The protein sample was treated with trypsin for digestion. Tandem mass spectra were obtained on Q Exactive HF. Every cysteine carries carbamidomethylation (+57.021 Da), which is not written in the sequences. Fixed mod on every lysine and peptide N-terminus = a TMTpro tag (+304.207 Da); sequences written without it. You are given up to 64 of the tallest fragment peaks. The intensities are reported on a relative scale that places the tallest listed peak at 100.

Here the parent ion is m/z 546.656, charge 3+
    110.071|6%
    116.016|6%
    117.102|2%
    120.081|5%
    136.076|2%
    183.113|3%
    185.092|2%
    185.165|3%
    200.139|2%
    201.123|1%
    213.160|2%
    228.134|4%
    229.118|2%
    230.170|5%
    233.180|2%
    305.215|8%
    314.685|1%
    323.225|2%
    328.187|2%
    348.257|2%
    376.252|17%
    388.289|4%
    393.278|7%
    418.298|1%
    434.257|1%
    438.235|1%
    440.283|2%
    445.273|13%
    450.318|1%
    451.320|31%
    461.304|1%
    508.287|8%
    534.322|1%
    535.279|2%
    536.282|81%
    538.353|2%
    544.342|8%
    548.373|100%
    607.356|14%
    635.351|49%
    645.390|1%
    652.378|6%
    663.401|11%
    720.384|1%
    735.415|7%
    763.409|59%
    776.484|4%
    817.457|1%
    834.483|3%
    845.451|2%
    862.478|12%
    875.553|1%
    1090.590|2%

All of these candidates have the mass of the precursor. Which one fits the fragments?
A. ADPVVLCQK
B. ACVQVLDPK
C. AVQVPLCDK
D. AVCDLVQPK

B - ACVQVLDPK.

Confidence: 99%
Ions assigned: 185.17 [internal-VL-CO], 200.14 [internal-VQ-CO], 201.12 [internal-LD-CO], 213.16 [internal-VL], 228.13 [internal-VQ], 229.12 [internal-LD], 305.22 [whole tag], 328.19 [internal-VLD], 348.26 [a_1], 376.25 [b_1], 451.32 [y_1], 508.29 [a_2], 536.28 [b_2], 548.37 [y_2], 607.36 [a_3], 635.35 [b_3], 645.39 [y_3-H2O], 663.40 [y_3], 735.42 [a_4], 763.41 [b_4], 776.48 [y_4], 834.48 [a_5], 845.45 [b_5-NH3], 862.48 [b_5], 875.55 [y_5], 1090.59 [b_7]